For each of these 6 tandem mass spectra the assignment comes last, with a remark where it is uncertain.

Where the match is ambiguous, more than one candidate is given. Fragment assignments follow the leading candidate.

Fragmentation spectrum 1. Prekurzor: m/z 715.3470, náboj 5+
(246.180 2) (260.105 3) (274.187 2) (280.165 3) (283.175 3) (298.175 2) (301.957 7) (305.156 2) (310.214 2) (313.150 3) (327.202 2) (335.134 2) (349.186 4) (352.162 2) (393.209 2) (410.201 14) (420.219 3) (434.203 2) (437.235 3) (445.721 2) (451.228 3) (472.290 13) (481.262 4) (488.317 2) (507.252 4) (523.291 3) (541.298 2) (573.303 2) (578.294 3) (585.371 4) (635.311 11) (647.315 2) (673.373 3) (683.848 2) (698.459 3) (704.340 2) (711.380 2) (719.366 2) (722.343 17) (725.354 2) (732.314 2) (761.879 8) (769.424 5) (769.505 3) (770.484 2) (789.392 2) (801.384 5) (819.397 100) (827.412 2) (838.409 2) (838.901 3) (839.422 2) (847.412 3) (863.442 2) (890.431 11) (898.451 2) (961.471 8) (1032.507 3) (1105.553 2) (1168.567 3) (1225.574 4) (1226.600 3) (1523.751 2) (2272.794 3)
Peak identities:
260.105	int(GMA)
280.165	int(PTV-18)
298.175	int(PTV)
313.150	int(APSG)
410.201	y9^2
420.219	y4
445.721	y10^2
507.252	y5
578.294	y6
635.311	y7
704.340	y8-18
722.343	y8
801.384	y9-18
819.397	y9
890.431	y10
961.471	y11
1032.507	y12
First choice: EIIDSRGN[Deamidated]PTVEAEVHLEGGFVGMAAAPSGASTGSR with an M+2 precursor
P(correct): 0.65
Close rivals: EIIDSRGNPTVEAEVHLEGGFVGMAAAPSGASTGSR with an M+3 precursor (0.25)
A deamidated peptide is hard to tell from a heavier isotope of the unmodified one.
Neutral mass: 3571.699 Da (M+2 peak)

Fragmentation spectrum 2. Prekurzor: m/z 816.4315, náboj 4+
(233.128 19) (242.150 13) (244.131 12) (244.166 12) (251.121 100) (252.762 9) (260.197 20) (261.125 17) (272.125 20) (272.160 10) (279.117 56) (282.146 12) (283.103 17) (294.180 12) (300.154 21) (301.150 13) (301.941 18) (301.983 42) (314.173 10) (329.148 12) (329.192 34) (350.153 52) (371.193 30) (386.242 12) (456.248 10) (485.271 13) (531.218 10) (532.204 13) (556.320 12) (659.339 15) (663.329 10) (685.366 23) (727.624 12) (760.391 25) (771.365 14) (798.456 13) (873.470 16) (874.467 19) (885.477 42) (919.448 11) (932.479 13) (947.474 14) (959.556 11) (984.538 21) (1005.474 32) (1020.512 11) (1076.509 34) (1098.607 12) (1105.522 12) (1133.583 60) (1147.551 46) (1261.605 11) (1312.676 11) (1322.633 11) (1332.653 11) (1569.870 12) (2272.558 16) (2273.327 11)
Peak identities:
244.131	a3
244.166	y2
272.125	b3
456.248	y5-17
659.339	y7
760.391	y8
873.470	y9
874.467	y9+i
1133.583	y11
First choice: EAAEKAKIELSSAQQTDVNLPYITADATGPK with an M+3 precursor
P(correct): 0.55
Close rivals: something unlisted (0.45)
Neutral mass: 3261.697 Da (M+3 peak)

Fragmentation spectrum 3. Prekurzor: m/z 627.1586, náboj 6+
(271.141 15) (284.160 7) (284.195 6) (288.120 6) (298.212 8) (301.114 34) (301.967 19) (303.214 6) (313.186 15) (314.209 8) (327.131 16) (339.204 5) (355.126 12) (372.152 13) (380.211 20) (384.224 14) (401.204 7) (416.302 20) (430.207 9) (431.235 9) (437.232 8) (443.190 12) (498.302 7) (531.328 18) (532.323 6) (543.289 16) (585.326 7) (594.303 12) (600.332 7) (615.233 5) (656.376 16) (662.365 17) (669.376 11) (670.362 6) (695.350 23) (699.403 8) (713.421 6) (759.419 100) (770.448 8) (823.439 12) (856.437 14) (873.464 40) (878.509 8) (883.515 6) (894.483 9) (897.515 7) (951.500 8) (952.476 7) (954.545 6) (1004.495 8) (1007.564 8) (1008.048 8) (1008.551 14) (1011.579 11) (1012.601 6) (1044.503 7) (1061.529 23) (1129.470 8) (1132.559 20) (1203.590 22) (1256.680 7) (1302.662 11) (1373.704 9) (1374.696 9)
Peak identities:
284.195	int(VLA)
288.120	int(TEG)
298.212	int(AII)
301.114	b3
303.214	y2
313.186	int(AVAA)
314.209	int(TVL)
355.126	b4-17
372.152	b4
380.211	y6^2
401.204	int(ITEG)
416.302	y3
437.232	y7^2
443.190	b5
531.328	y4
615.233	b7
662.365	y5
759.419	y6
856.437	y7-17
873.464	y7
951.500	y18^2
1004.495	y8
1008.048	y19^2
1008.551	y19^2+i
1044.503	y9-17
1061.529	y9
1129.470	b13-18
1132.559	y10
1203.590	y11
1256.680	y24^2
1302.662	y12
1373.704	y13
1374.696	y13+i
First choice: ANDAAGDGTTTATVLAQ[Deamidated]AIITEGLKAVAAGMNPMDLKR
P(correct): 0.70
Close rivals: ANDAAGDGTTTATVLAQAIITEGLKAVAAGMNPMDLKR with an M+1 precursor (0.20)
A deamidated peptide is hard to tell from a heavier isotope of the unmodified one.
Neutral mass: 3756.908 Da

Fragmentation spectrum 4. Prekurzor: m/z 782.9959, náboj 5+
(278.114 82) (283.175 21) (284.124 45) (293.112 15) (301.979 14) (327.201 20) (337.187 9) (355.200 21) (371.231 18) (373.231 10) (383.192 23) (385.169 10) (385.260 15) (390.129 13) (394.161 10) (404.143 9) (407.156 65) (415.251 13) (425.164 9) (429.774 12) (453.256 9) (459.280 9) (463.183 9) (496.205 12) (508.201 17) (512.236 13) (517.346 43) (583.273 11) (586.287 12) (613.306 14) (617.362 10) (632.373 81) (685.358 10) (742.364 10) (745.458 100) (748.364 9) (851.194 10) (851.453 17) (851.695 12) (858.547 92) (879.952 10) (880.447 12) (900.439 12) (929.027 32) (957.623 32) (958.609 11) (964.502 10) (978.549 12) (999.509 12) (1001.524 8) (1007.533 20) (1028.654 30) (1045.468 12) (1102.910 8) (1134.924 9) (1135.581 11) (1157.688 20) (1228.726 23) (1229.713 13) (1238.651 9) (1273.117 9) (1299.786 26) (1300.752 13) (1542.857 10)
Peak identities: -
First choice: unassigned
Neutral mass: 3909.943 Da

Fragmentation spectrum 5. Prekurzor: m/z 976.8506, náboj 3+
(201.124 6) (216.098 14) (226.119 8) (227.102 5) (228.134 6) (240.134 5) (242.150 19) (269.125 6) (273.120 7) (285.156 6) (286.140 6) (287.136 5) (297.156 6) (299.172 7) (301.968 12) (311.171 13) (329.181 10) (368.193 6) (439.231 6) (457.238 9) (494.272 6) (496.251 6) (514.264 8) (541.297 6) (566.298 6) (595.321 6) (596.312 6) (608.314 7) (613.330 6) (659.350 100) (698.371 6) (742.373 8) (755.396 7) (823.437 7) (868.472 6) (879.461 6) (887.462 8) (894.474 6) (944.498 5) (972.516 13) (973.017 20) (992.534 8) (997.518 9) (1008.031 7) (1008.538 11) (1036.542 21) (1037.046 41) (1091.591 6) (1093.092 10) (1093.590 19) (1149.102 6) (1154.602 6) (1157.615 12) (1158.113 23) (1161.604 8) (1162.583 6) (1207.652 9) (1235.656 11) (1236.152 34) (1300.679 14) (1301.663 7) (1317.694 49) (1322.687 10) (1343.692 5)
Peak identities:
242.150	b3
541.297	b6
894.474	y9-18
972.516	y18^2
973.017	y18^2+i
1036.542	y11-18
1343.692	y26^2
First choice: VAAALDDGSALGRFERMLAAQGVDPGLAR with an M+1 precursor
P(correct): 0.60
Close rivals: something unlisted (0.40)
Neutral mass: 2927.530 Da (M+1 peak)

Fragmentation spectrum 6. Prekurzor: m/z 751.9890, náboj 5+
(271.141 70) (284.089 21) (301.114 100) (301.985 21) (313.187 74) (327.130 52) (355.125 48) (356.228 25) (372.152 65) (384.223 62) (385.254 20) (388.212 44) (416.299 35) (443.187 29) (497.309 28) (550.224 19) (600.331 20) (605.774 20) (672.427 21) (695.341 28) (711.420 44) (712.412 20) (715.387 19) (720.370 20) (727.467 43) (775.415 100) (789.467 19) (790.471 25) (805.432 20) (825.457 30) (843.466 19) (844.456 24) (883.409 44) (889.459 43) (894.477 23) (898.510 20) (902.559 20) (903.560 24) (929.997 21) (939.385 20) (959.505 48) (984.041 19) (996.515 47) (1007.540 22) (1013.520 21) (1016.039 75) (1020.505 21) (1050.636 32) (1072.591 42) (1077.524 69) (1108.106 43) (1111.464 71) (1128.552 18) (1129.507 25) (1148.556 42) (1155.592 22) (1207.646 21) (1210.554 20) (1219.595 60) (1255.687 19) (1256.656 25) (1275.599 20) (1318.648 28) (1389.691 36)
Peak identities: -
First choice: no confident match
Neutral mass: 3754.909 Da

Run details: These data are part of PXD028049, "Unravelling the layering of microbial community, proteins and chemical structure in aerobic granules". Enzyme: trypsin. The spectra were recorded on Q Exactive HF.